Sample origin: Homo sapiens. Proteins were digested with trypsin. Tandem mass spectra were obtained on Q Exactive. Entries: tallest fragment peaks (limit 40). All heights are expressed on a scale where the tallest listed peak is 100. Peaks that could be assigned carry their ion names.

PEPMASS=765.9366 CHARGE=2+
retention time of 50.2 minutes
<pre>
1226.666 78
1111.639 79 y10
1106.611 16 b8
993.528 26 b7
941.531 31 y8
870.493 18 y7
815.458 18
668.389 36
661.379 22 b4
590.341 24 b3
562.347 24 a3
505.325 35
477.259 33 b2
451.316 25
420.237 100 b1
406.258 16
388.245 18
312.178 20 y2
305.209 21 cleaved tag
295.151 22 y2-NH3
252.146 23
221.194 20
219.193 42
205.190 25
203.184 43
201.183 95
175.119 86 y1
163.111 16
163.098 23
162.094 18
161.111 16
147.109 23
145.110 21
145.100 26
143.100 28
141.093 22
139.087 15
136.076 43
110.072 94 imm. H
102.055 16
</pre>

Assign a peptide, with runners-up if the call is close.
#1 [+304.2054]-DGLAFNALIHR, very high

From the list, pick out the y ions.
y1, y2, y7, y8 and y10.

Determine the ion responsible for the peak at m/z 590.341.
At m/z 590.341: b3, corresponding to the first 3 residues (DGL), charge 1+.

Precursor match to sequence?
Against the calculated m/z of 765.9383, the error is -2.3 ppm.